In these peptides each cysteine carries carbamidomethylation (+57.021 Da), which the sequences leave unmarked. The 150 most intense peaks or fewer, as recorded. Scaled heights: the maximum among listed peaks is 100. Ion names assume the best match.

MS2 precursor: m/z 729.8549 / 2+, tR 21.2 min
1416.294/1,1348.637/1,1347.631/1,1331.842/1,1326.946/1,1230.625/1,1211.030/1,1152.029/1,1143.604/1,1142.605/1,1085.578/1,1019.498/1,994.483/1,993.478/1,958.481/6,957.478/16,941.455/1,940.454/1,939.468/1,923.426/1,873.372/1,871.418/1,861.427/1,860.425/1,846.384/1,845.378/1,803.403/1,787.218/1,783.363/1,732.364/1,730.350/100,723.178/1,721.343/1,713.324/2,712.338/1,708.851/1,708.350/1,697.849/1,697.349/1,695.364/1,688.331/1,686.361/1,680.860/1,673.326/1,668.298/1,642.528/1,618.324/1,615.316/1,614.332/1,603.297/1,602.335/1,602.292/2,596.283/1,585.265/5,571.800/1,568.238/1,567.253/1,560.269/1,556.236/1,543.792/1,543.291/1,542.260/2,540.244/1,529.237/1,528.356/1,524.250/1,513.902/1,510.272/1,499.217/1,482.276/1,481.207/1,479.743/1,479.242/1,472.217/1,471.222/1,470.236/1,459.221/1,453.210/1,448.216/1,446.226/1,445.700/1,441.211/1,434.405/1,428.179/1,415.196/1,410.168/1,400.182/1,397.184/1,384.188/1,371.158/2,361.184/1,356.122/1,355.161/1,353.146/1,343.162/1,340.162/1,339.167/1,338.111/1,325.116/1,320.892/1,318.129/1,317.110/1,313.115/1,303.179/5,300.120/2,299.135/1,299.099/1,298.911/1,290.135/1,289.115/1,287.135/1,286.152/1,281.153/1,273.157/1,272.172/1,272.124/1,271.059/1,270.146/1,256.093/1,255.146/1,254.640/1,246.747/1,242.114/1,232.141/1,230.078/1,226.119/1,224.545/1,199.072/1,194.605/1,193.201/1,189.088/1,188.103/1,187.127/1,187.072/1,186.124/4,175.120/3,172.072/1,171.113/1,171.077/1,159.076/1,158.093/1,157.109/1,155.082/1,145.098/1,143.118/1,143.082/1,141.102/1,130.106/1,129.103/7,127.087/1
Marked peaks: 957.478 y10+, 958.481 y10+ iso1, 175.120 y1+, 860.425 y9+, 273.157 internal-SGK, 230.078 b2+, 940.454 y10-NH3+, 356.122 b4-H2O+, 299.099 b3-H2O+, 286.152 y2-H2O+, 479.242 y10++, 861.427 y9+ iso1, 732.364 y7+, 618.324 y6+, 158.093 y1-NH3+, 721.343 p-NH3++, 479.743 y10++ iso1, 615.316 y13++, 448.216 y4+, 939.468 y10-H2O+, 803.403 y8+, 157.109 y1-H2O+, 317.110 b3+, 543.291 y11++, 941.455 y10-NH3+ iso1, 226.119 internal-PGA, 993.478 b11-H2O+, 289.115 a3+, 543.792 y11++ iso1, 1085.578 y11+, 340.162 internal-PGAN, 255.146 internal-SGK-H2O, 1143.604 y12+ iso1, 361.184 y3+, 1142.605 y12+, 287.135 y2-NH3+, 397.184 internal-PGANG, 571.800 y12++, 510.272 internal-PGANGL, 470.236 y10-H2O++, 994.483 b11-H2O+ iso1
Assignment: (carb)-GESGKPGANGLSGER
Chance of being right: 0.99
Modifications: carbamylation on the N-terminus
Elemental formula: C57H95N21O24
Monoisotopic mass: 1457.6859 Da
Share of listed intensity explained: 22%
Bond coverage: 11 of 14
Organism: Homo sapiens
Order not shown by the fragments: G1-E2, G10-L11, G13-E14

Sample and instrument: Taxonomy: Homo sapiens. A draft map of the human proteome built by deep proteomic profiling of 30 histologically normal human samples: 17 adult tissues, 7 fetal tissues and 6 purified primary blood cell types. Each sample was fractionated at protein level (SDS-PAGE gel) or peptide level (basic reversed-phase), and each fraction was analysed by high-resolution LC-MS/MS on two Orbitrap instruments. Cleavage enzyme: trypsin. Fragmentation method: HCD.